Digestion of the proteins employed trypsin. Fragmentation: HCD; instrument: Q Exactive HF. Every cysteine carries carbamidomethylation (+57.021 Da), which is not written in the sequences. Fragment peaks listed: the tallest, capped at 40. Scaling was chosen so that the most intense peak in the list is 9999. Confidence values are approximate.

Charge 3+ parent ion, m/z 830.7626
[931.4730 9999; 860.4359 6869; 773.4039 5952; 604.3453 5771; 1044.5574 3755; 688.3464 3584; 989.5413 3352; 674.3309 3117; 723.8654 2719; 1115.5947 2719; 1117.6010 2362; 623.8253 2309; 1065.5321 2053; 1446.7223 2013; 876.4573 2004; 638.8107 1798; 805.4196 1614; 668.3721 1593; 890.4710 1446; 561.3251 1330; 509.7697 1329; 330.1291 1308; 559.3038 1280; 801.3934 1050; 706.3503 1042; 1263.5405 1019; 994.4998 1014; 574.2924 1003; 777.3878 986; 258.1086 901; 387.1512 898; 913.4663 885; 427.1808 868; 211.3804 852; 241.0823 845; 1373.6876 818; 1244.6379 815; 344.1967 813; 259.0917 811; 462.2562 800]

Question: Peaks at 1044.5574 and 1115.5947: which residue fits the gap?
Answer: The peaks are 71.0373 apart, matching alanine (A) with residue mass 71.0371.

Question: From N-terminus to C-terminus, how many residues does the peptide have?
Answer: 23 amino acid residues.

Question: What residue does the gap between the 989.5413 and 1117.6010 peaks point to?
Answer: Observed 128.0597, residue mass 128.0586, matched to glutamine (Q).

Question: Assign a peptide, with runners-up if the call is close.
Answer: VPETHLQALQEEAIASPDVDTVK (99%)

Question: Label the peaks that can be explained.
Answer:
462.26,y4
561.33,y5
773.40,y7
860.44,y8
931.47,y9
1044.56,y10
1115.59,y11
1244.64,y12
1373.69,y13
805.42,b7
876.46,b8
989.54,b9
1117.60,b10
559.30,b10++
623.83,b11++
688.35,b12++
1446.72,b13
723.87,b13++
913.47,y9-H2O
241.08,EE-H2O internal
258.11,QE internal
259.09,EE internal
330.13,EEA internal
387.15,QEE internal
427.18,PDVD internal
706.35,PETHLQ internal

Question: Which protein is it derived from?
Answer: Slr1800 protein (slr1800, P72814), residues 200 to 222.

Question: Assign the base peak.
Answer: The m/z 931.4730 peak is y9, meaning the last 9 residues (ASPDVDTVK), charge 1+.